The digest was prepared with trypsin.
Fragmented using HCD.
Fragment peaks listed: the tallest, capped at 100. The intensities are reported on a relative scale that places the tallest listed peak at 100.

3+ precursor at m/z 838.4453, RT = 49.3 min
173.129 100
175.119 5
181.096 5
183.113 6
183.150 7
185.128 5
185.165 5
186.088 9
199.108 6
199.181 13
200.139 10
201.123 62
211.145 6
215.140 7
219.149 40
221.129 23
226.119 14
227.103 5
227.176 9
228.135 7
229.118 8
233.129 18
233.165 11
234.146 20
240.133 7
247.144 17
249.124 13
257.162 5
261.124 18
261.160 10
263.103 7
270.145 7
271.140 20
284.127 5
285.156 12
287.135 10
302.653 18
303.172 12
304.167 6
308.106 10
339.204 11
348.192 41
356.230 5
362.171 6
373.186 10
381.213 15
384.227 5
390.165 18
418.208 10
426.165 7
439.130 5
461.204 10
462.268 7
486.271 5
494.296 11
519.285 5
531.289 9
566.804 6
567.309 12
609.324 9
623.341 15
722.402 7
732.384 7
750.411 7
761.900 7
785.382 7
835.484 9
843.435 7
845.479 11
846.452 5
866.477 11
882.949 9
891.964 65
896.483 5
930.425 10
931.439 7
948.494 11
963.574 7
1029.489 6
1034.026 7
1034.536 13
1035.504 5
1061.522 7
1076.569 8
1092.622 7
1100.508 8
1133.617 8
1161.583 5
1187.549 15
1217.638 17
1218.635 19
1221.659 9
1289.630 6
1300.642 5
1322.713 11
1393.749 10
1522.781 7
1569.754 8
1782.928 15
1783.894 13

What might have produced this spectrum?
SIFVGNIPYEATEEKLVELFSK
Assignment confidence: 99%

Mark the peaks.
m/z 234.15: y2
m/z 381.21: y3
m/z 494.30: y4
m/z 623.34: y5
m/z 722.40: y6
m/z 835.48: y7
m/z 963.57: y8
m/z 1092.62: y9
m/z 1221.66: y10
m/z 1322.71: y11
m/z 1393.75: y12
m/z 1522.78: y13
m/z 761.90: y13(2+)
m/z 843.44: y14(2+)
m/z 1782.93: y15
m/z 891.96: y15(2+)
m/z 948.49: y16(2+)
m/z 1034.03: y18(2+)
m/z 201.12: b2
m/z 348.19: b3
m/z 303.17: y5-H2O(2+)
m/z 882.95: y15-H2O(2+)
m/z 183.11: b2-H2O
m/z 486.27: b5-H2O
m/z 173.13: a2
m/z 271.14: int(VGN)
m/z 285.16: int(GNI)
m/z 390.17: int(PYE)
m/z 418.21: int(FVGN)
m/z 461.20: int(PYEA)
m/z 1034.54: y18(2+) iso1

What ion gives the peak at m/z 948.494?
Assignment for m/z 948.494: y16(2+), i.e. the last 16 residues (IPYEATEEKLVELFSK), charge 2+.

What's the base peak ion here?
m/z 173.129: a2, the first 2 residues (SI), charge 1+, minus CO.

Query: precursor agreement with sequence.
m/z calculated: 838.4440. Resulting error: +1.6 ppm.